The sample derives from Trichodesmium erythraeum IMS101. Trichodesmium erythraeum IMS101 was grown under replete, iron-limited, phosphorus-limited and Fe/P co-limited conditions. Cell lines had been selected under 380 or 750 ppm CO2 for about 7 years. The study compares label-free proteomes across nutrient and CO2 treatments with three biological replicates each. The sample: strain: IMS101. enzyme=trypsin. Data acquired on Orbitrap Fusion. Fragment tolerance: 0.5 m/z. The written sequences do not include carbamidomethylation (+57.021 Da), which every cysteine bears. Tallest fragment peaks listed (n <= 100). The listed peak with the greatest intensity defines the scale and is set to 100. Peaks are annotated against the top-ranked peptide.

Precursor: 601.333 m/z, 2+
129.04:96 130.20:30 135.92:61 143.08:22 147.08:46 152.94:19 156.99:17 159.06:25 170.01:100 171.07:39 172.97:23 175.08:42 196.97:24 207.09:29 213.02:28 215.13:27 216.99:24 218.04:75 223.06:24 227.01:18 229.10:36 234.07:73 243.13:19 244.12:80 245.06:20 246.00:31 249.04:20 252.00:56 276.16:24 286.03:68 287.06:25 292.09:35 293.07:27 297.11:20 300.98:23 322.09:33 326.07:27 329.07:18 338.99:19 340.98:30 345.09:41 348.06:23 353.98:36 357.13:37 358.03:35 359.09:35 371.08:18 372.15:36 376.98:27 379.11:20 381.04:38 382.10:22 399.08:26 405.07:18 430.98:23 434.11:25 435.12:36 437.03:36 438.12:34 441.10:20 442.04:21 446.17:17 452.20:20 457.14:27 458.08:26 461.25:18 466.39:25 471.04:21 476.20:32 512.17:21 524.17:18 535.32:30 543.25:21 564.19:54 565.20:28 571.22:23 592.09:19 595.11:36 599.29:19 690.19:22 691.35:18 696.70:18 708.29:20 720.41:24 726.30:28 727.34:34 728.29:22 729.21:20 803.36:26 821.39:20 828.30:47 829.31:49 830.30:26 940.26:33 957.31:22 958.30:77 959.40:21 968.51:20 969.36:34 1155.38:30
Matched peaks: y1 at 147.08, y2 at 234.07, y4 at 476.20, y6 at 690.19, y7 at 803.36, b2 at 252.00, b3 at 399.08, b4 at 512.17, b6 at 726.30, b8 at 968.51, y1-H2O at 129.04, b3-H2O at 381.04, b6-H2O at 708.29, b7-H2O at 821.39, a3 at 371.08
Sequence: HNFLTLLESK
P(correct): 99%
Mods: none
Calculated monoisotopic mass: 1200.6503 Da
Protein: AlgX/AlgJ SGNH hydrolase-like domain-containing protein (Tery_1675, Q114X8)
Residues: 98-107
Measured neutral mass: 1200.651 Da
Stretches of unproven order: H1-N2, T5-L6, L7-E8